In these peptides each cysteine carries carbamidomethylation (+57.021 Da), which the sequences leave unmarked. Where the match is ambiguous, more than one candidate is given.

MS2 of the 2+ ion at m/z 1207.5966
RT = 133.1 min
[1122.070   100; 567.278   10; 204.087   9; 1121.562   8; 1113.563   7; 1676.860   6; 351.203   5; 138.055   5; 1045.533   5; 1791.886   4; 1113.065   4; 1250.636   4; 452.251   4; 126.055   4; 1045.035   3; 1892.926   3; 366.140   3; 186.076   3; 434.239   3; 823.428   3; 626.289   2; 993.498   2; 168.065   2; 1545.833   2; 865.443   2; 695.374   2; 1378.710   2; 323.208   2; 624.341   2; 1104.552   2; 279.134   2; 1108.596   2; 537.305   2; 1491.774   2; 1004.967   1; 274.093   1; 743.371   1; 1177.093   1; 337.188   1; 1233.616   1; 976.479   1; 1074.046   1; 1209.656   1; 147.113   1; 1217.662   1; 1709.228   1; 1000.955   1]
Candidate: [+43.0058]-QPGPVTN[+0.9840]GQLQQPTTGAASGGYIK
P(correct): 98%
Not ruled out: -
Modified residues: carbamylation on the N-terminus and deamidation on N7
Molecular formula: C103H164N30O37
Monoisotopic mass: 2413.1874 Da
Bonds covered: 13 of 23
Protein match: Synaptosomal-associated protein 23 (SNAP23, O00161)
Protein positions: 118-141
Protein's organism: Homo sapiens
Neutral mass: 2413.179 Da
Fragment annotation:
* 147.11 = y1
* 537.31 = y5
* 624.34 = y6
* 695.37 = y7
* 823.43 = y9
* 1250.64 = y13
* 1378.71 = y14
* 1491.77 = y15
* 1676.86 = y17
* 1791.89 = y18
* 1892.93 = y19
* 1045.04 = y21^2
* 1122.07 = y23^2
* 1233.62 = y13-NH3
* 1113.07 = y23-H2O^2
* 1113.56 = y23-NH3^2
* 351.20 = internal PGPV
* 452.25 = internal PGPVT
* 567.28 = internal PGPVTN[+0.9840]
* 1045.53 = y21^2 M+1

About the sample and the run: Source species: Homo sapiens. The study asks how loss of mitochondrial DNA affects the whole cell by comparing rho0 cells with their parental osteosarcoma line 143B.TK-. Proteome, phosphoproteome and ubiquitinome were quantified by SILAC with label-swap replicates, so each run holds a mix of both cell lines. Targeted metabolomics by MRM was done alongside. Recorded for this sample: material: cells; strain: 143B.TK- and its rho0 derivative (mixed); method: SILAC labelling, Q Exactive; silac mix: rho0 cells versus parental 143B.TK- cells. Peptides were produced with trypsin as the protease. Frag. method: HCD.